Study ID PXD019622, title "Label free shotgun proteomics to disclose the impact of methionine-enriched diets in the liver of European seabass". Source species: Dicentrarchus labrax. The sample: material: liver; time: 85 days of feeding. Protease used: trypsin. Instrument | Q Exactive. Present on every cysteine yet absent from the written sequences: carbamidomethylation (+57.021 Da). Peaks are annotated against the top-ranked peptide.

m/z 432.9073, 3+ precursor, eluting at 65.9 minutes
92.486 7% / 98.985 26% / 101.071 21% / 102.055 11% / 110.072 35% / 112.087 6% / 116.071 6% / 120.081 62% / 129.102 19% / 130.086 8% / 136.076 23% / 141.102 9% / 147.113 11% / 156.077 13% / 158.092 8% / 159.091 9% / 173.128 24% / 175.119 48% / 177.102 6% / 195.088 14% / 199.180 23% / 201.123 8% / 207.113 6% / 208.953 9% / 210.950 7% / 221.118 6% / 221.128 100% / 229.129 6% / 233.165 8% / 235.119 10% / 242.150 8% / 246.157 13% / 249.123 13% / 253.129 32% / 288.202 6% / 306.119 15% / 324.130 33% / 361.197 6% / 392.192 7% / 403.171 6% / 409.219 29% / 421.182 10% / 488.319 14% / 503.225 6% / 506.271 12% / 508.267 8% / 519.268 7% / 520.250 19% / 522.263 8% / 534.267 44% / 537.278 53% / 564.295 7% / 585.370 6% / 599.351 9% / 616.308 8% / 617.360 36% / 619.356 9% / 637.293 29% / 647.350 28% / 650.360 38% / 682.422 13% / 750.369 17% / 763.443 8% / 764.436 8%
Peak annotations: Q immonium 101.071 | E immonium 102.055 | H immonium 110.072 | R-NH3 immonium 112.087 | Y immonium 136.076 | y1-NH3 158.092 | y1 175.119 | b2 195.088 | y2-NH3 229.129 | y2 246.157 | b3-H2O 306.119 | b3 324.130 | y3-NH3 392.192 | b4-H2O 403.171 | y3 409.219 | b4 421.182 | a5 506.271 | y4-H2O 519.268 | y4-NH3 520.250 | b5 534.267 | y4 537.278 | a6 619.356 | b6 647.350 | y5 650.360 | y6 763.443
Possible peptides:
* HGEPLLLQYAR (prob. 99%)
Chemical formula: C59H93N17O16 | Calculated mass: 1295.6986 Da | Precursor mass error: +1.1 ppm | Share of listed intensity explained: 45% | Bonds covered: 9 of 10 | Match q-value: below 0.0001 | Protein: Galactose-1-phosphate uridylyltransferase (galt, A0A8P4GG93) | Location: 197-207 | Taxon: Dicentrarchus labrax